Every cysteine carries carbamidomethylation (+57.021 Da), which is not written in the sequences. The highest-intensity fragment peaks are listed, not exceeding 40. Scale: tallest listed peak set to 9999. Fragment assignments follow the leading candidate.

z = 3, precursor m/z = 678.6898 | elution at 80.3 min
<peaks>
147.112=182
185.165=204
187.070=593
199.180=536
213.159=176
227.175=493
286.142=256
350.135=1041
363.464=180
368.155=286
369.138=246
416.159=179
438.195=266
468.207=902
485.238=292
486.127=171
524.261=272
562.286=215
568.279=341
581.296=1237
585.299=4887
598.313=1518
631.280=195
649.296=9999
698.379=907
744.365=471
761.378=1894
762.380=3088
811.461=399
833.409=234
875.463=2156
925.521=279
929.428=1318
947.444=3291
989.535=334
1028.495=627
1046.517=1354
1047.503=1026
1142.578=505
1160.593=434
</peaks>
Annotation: y1+ +K = 147.11; y4+ +GM(+15.99)S = 438.20; y6+ +PN = 649.30; y7+ +L = 762.38; y8+ +L = 875.46; b5+ = 485.24; b6+ +L = 598.31; b7+ +Y = 761.38; b9+ +AD = 947.44; b10+ +V = 1046.52; y6-CH4SO+ = 585.30; y6-H2O+ = 631.28; y7-CH4SO+ = 698.38; y8-CH4SO+ = 811.46; b4-H2O+ = 368.16; b4-NH3+ = 369.14; b5-NH3+ = 468.21; b6-NH3+ = 581.30; b9-H2O+ = 929.43; b10-H2O+ = 1028.50; b11-NH3+ = 1142.58; VL-CO internal = 185.17; GE internal = 187.07; LL-CO internal = 199.18; VL internal = 213.16; LL internal = 227.18; YAD internal = 350.14; PNGM(+15.99) internal = 416.16
Peptide: QAGEVLYADVLLLPNGM(+15.99)SK [firm, 99%]
Modifications: oxidation on M17 | Calculated mass: 2033.0503 Da | Mass error: -1.4 ppm | Intensity explained: 90% | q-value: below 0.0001 | Source protein: RRM domain-containing protein (SMACR_08294, A0A8S8ZQ09) | Protein positions: 68-86 | Precursor neutral mass: 2033.048 Da | Order taken from the database: Q1-V5, A8-D9, P14-N15, G16-S18

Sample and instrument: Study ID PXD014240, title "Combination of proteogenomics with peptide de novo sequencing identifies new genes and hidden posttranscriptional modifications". The sample comes from Sordaria macrospora. Conditions of this sample: strain: R19027 (wild type); genotype: wild type; genome: PRJNA391581; material: mycelium; time: 7 days; medium: BMM liquid medium; method: trypsin digestion, pH 8. Cleaved with trypsin.